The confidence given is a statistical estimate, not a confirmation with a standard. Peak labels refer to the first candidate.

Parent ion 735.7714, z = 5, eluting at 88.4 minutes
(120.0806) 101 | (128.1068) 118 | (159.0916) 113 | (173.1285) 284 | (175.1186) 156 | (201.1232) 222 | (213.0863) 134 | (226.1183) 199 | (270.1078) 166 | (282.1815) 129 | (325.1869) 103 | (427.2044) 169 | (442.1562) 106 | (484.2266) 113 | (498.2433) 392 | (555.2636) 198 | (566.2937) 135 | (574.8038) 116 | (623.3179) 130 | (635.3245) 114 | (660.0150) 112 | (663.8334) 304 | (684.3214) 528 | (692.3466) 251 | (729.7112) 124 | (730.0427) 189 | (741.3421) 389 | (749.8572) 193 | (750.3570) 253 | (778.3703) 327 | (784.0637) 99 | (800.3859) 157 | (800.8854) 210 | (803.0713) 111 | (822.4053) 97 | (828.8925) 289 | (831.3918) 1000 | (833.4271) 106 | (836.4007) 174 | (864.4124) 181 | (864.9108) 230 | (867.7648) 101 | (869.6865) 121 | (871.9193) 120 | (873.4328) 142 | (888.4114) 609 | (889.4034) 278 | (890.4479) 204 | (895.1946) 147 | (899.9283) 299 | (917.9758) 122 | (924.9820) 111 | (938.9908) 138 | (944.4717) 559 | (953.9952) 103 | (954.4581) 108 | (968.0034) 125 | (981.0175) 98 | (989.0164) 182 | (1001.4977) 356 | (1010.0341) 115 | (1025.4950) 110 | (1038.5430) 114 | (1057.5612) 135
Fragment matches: 175.1186 (y_1), 427.2044 (y_3), 498.2433 (y_4), 684.3214 (y_5), 831.3918 (y_6), 944.4717 (y_7), 1057.5612 (y_8), 663.8334 (y_10 2+), 692.3466 (y_11 2+), 749.8572 (y_12 2+), 828.8925 (y_14 2+), 864.4124 (y_15 2+), 899.9283 (y_16 2+), 201.1232 (b_2), 566.2937 (b_5), 778.3703 (b_7), 574.8038 (b_10 2+), 938.9908 (b_16 2+), 1010.0341 (b_18 2+), 873.4328 (b_24 3+), 741.3421 (y_12-NH3 2+), 282.1815 (b_3-H2O), 173.1285 (a_2), 213.0863 (int(PD)), 226.1183 (int(PQ)), 270.1078 (int(PD(cam))), 325.1869 (int(PQV)), 442.1562 (int(DGPD(cam))), 120.0806 (imm(F)), 159.0916 (imm(W)), 750.3570 (y_12 2+ M+1), 864.9108 (y_15 2+ M+1)
Peptide: VTVEHPDKLEEKFPQVAATGDGPD(cam)IIFWAHDR
Reliability: 0.30
Runners-up: VTVEHPDKLEEKFPQVAATGD(cam)GPDIIFWAHDR - 0.30

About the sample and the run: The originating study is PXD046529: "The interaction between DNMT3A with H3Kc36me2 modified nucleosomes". The origin of the sample is Homo sapiens. DNMT3A1(1-427):H3Kc36me2 nucleosome complex cross-linked with EDC/sulfo-NHS, high-MW SDS-PAGE bands excised, trypsin digested, StageTip desalted; EASY-Spray 50 cm C18 nanoLC, Orbitrap Fusion Lumos, DDA, HCD, high/high acquisition. The sample: material: recombinant DNMT3A1 (1-427) in complex with H3Kc36me2 nucleosomes; treatment: EDC/sulfo-NHS cross-linking; extract: gel bands above DNMT3A1 1-427, tryptic digest. Proteolytic enzyme: trypsin. The experiment used Orbitrap Fusion Lumos as its mass spectrometer.